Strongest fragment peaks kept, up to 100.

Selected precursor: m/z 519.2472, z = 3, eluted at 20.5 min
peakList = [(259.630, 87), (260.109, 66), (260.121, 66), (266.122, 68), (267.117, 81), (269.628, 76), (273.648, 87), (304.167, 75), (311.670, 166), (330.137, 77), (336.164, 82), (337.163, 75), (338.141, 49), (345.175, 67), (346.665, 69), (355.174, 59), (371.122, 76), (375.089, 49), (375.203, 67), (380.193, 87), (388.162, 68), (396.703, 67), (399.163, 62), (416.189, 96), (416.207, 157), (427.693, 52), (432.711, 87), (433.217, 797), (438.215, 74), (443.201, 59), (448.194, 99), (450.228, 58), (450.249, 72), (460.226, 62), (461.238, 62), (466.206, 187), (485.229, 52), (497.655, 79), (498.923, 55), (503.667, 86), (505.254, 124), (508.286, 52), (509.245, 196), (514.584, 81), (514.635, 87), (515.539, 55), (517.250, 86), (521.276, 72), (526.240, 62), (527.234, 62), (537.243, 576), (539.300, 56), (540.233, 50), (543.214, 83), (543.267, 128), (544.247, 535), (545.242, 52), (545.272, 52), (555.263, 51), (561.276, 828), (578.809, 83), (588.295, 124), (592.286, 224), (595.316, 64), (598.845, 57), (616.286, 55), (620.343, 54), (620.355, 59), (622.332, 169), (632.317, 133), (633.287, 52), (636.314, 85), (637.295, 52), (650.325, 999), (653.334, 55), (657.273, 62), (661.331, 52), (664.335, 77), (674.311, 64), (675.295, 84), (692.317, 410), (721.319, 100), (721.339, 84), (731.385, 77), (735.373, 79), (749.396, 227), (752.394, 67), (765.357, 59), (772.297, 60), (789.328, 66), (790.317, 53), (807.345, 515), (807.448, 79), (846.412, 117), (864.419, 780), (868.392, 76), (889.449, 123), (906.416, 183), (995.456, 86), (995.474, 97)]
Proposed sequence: EAHQALVDMQSGNR
Reliability: 0.99
Theoretical neutral mass: 1554.7209 Da
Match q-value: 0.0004
Stretches of unproven order: E1-Q4, S11-R14
Ion assignments:
ion	m/z
int. MQ	260.109
b5-H2O 2+	260.121
int. AHQ	337.163
y6 2+	346.665
b7 2+	375.203
y4-NH3	416.189
b8 2+	432.711
y4	433.217
b4-H2O	448.194
int. HQAL	450.249
b4	466.206
a5	509.245
b5	537.243
y5-H2O	543.267
y5-NH3	544.247
y5	561.276
a6	622.332
b6-H2O	632.317
b6	650.325
y6-H2O	674.311
y6-NH3	675.295
y6	692.317
b7-H2O	731.385
b7	749.396
y7-H2O	789.328
y7-NH3	790.317
y7	807.345
b8-H2O	846.412
b8	864.419
y8	906.416
b9	995.456
Probable co-eluting peptide: HLEHATFESGMAAR (3+), giving b3 380.193, y5 505.254, b4 517.250, b5 588.295, y6 592.286

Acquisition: This sample is of Adineta vaga origin. The sample: material: whole animal soluble protein extract. Proteolysis was carried out with trypsin. Instrument: timsTOF Pro.